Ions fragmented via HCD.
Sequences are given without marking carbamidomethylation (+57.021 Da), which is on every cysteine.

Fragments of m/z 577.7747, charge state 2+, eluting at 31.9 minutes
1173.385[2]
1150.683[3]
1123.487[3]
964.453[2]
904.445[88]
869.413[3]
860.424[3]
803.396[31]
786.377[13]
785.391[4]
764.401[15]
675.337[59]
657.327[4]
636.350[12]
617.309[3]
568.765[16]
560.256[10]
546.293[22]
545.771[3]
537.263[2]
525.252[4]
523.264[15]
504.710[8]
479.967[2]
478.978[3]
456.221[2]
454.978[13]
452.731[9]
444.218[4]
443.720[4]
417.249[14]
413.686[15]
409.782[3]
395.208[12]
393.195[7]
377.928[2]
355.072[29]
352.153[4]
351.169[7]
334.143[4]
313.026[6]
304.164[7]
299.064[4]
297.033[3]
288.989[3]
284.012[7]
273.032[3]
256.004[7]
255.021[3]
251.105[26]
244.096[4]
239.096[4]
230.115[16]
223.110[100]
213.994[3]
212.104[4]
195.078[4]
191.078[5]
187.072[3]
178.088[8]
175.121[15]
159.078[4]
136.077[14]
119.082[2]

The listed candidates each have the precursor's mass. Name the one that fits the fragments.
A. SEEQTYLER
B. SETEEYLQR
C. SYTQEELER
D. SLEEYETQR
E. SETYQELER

Answer: C (SYTQEELER). b and y ions that find a matching peak: 3 for A, 1 for B, 10 for C, 1 for D and 4 for E.

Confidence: 0.99
Assigned peaks:
136.077: imm Y
175.121: y1
212.104: int TQ-H2O
223.110: a2
230.115: int TQ
251.105: b2
304.164: y2
334.143: b3-H2O
352.153: b3
393.195: y6-H2O(2+)
417.249: y3
443.720: y7-H2O(2+)
444.218: y7-H2O(2+) iso1
452.731: y7(2+)
525.252: y8-H2O(2+)
546.293: y4
568.765: prec-H2O(2+)
657.327: y5-H2O
675.337: y5
785.391: y6-H2O
786.377: y6-NH3
803.396: y6
904.445: y7